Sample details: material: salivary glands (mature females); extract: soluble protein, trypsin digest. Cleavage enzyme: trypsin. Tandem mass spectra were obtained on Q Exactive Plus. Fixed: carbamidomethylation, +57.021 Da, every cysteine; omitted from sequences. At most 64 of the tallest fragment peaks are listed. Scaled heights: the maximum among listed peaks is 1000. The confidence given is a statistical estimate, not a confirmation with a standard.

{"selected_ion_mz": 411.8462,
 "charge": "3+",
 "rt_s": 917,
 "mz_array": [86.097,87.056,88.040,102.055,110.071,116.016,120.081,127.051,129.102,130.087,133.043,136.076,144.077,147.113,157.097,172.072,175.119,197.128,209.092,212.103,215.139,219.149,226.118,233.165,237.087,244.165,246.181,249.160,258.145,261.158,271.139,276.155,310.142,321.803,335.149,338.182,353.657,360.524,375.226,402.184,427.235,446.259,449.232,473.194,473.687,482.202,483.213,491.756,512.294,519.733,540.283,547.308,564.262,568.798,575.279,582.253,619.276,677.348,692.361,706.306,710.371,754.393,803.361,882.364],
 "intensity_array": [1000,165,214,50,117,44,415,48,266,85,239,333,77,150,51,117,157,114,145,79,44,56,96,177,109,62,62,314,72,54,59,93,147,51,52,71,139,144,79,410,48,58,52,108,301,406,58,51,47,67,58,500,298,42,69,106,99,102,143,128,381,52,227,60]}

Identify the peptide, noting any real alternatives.
NGVCPSHFCR
Probability correct: 99%

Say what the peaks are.
87.06 (a1), 110.07 (imm(H)), 120.08 (imm(F)), 133.04 (imm(C(cam))), 144.08 (a2), 172.07 (b2), 175.12 (y1), 271.14 (b3), 310.14 (y4++), 321.80 (y7+++), 335.15 (y2), 353.66 (y5++), 402.18 (y6++), 473.19 (y7-H2O++), 473.69 (y7-NH3++), 482.20 (y7++), 619.28 (y4), 706.31 (y5), 803.36 (y6)